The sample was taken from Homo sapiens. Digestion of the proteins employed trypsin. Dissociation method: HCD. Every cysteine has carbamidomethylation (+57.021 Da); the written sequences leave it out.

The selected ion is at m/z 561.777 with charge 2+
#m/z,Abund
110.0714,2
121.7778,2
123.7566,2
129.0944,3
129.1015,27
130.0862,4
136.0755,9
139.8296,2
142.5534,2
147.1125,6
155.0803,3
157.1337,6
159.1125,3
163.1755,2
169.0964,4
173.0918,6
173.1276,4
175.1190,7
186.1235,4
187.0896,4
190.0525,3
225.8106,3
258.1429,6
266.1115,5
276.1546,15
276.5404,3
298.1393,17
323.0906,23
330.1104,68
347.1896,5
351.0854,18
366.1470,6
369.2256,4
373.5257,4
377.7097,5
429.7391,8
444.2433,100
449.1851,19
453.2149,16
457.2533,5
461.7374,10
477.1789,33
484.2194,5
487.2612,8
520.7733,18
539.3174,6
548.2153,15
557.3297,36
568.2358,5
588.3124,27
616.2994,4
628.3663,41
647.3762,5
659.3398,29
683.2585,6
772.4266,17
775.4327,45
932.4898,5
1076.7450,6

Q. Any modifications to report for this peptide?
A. Reportable modification: yes; oxidation on M3.

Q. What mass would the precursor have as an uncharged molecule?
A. Using (m/z − 1.00728) × 2, the mass is 1121.539 Da.

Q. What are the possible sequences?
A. EAM[Oxidation]FALPAEK - 0.99

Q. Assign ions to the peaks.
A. {"y4": 444.24, "b3-H2O": 330.11, "y7": 775.43, "y6": 628.37, "y5": 557.33, "b4-H2O": 477.18, "y1-H2O": 129.10, "int. PAE": 298.14, "y2": 276.15, "b5-H2O": 548.22, "y8++": 461.74, "y8-CH4SO++": 429.74, "a2": 173.09, "y2-H2O": 258.14, "y1": 147.11, "y5-H2O": 539.32, "int. AM[Oxidation]F": 366.15, "y3": 347.19, "y1-NH3": 130.09, "int. PA": 169.10}

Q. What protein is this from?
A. Disheveled-associated activator of morphogenesis 1 (DAAM1, Q9Y4D1), residues 72 to 81.